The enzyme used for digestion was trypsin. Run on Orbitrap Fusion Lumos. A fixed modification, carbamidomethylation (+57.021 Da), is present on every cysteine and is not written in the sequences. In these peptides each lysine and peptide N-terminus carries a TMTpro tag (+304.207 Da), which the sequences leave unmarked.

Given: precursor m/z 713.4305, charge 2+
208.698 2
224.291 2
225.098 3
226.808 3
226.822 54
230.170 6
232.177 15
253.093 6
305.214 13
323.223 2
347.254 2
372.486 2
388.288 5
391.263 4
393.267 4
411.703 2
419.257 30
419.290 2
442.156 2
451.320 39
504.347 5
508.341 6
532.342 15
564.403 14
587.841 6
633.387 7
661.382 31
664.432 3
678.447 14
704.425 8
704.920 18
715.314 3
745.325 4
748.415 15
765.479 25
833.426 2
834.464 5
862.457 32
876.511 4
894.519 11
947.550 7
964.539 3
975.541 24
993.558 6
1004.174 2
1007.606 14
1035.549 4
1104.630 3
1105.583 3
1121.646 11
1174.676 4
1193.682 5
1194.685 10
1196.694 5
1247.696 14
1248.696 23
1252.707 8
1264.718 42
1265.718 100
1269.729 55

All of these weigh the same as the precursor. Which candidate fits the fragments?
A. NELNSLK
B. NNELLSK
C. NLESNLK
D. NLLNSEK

Selected: C, NLESNLK. Series b and y, matched ions: 8 for A, 4 for B, 12 for C and 6 for D.

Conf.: almost certain
Marked peaks:
intact tag	305.21
a1	391.26
b1	419.26
y1	451.32
a2	504.35
b2	532.34
y2	564.40
a3	633.39
b3	661.38
y3	678.45
precursor-H2O^2	704.43
precursor-NH3^2	704.92
b4	748.42
y4	765.48
a5	834.46
b5	862.46
y5-H2O	876.51
y5	894.52
a6	947.55
b6	975.54
y6	1007.61